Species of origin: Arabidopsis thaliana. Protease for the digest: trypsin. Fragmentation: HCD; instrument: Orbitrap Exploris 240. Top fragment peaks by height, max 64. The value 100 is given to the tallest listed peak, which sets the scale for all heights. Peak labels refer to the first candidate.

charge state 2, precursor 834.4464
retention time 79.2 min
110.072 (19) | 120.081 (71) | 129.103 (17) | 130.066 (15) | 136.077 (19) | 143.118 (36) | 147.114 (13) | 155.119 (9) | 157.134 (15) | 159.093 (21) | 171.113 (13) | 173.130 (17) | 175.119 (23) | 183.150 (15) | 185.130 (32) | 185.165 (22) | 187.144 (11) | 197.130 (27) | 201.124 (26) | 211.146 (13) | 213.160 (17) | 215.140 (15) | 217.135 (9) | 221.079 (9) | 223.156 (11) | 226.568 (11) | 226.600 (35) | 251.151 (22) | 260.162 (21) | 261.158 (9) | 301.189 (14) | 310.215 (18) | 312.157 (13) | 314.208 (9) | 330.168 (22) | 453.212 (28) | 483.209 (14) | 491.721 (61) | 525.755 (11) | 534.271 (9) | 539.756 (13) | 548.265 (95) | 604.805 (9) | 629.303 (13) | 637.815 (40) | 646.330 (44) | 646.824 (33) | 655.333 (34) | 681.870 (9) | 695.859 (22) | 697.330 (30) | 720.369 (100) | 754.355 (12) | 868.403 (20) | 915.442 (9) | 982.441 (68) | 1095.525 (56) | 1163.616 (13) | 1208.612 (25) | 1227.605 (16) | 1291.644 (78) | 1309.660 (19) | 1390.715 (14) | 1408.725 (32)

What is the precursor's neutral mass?
The calculation (m/z − 1.00728) × 2 returns 1666.878 Da.

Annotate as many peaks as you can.
260.162 is y3, 251.151 is b2, 453.212 is b4, 697.330 is b6, 754.355 is b7, 868.403 is b8, 982.441 is b9, 491.721 is b9 2+, 1095.525 is b10, 548.265 is b10 2+, 1208.612 is b11, 604.805 is b11 2+, 1309.660 is b12, 655.333 is b12 2+, 1408.725 is b13, 483.209 is b9-NH3 2+, 539.756 is b10-NH3 2+, 1291.644 is b12-H2O, 646.330 is b12-H2O 2+, 646.824 is b12-NH3 2+, 1390.715 is b13-H2O, 695.859 is b13-H2O 2+, 223.156 is a2, 157.134 is int IA-CO, 173.130 is int LS-CO, 185.130 is int IA, 185.165 is int VI-CO, 187.144 is int LT-CO, 197.130 is int LT-H2O, 201.124 is int LS, 213.160 is int VI, 215.140 is int LT, 314.208 is int LTV, 110.072 is Imm-H, 120.081 is Imm-F

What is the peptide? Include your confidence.
HLSDPFGNNLLTVIAG, 99%

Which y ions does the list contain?
y3.

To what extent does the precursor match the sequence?
The theoretical m/z is 834.4412, which gives an error of +6.2 ppm.